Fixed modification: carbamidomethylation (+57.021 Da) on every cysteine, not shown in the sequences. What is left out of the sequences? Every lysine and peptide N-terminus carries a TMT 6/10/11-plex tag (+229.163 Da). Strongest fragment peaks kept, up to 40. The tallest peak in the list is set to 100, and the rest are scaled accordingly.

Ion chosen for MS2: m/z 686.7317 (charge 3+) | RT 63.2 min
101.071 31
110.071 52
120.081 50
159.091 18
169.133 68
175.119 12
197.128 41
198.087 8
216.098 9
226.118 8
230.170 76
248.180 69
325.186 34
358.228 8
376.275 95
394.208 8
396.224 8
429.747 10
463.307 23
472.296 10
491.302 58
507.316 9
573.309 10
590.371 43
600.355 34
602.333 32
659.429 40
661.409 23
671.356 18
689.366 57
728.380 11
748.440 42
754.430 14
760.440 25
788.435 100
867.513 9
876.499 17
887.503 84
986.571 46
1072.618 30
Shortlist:
* GLSDSVVVPVQSAVDK, probability 99%
Molecular formula: C85[13C]8H158N20[15N]2O29 | Theoretical neutral mass: 2057.1774 Da | Error: -2.0 ppm | Share of listed intensity explained: 71% | Bond coverage: 11 of 15 | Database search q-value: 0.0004 | Taxon: Oreochromis niloticus | Observed mass: 2057.173 Da | Order not shown by the fragments: G1-D4, P9-V10
Peak labels:
101.071 31 imm(Q)
110.071 52 ?
120.081 50 ?
159.091 18 ?
169.133 68 internal VP-CO
175.119 12 ?
197.128 41 internal VP
198.087 8 internal QS-H2O
216.098 9 internal QS
226.118 8 ?
230.170 76 cleaved tag
248.180 69 ?
325.186 34 internal PVQ
358.228 8 ?
376.275 95 y1
394.208 8 ?
396.224 8 ?
429.747 10 y6-H2O++
463.307 23 ?
472.296 10 ?
491.302 58 y2
507.316 9 ?
573.309 10 ?
590.371 43 y3
600.355 34 ?
602.333 32 b4
659.429 40 ?
661.409 23 y4
671.356 18 b5-H2O
689.366 57 b5
728.380 11 ?
748.440 42 y5
754.430 14 ?
760.440 25 a6
788.435 100 b6
867.513 9 ?
876.499 17 y6
887.503 84 b7
986.571 46 b8
1072.618 30 y8

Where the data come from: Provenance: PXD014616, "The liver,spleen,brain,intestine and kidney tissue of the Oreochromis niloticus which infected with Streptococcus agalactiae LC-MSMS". Source organism: Oreochromis niloticus niloticus. Tissue lysis in urea/SDS, reduction, alkylation, trypsin digestion, TMT labelling, pooling, high-pH reversed-phase fractionation, then nanoLC C18 with Q Exactive MS/MS (m/z 350-1300). Recorded for this sample: fraction: 10. For digestion, trypsin was used. Fragmentation: HCD; instrument: Q Exactive.